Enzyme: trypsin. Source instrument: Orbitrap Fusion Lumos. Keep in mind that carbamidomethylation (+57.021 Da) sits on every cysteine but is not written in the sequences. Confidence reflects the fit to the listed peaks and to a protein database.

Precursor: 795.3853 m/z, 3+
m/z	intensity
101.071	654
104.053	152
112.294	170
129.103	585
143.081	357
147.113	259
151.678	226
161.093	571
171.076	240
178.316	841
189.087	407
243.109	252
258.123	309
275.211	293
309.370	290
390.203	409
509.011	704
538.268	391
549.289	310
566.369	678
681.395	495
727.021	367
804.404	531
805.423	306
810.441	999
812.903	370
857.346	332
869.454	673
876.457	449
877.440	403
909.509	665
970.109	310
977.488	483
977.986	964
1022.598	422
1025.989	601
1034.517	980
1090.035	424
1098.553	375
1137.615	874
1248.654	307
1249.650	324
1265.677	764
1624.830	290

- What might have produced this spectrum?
  TSQNSELNNMQDLVEDYKKK (0.99)

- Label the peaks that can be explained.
  y(6): 810.441
y(17)²⁺: 1034.517
y(16)²⁺ M+1: 977.986
y(9): 1137.615
y(10): 1265.677
y(4): 566.369
y(14)²⁺: 869.454
y(7): 909.509
Q immonium: 101.071
y(17)-NH3²⁺: 1025.989
y(1)-H2O: 129.103
a(2): 161.093
y(13)-NH3²⁺: 804.404
y(5): 681.395
y(16)²⁺: 977.488
y(18)-NH3²⁺: 1090.035
y(8): 1022.598
b(2): 189.087
y(18)²⁺: 1098.553
y(13)²⁺: 812.903
y(10)-NH3 M+1: 1249.650
y(10)-NH3: 1248.654
y(2): 275.211
y(13): 1624.830
y(1): 147.113
internal QN: 243.109
b(2)-H2O: 171.076
M immonium: 104.053

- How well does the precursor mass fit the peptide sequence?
  The m/z should be 795.3848 in theory, so the error is +0.6 ppm.

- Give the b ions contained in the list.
  b2.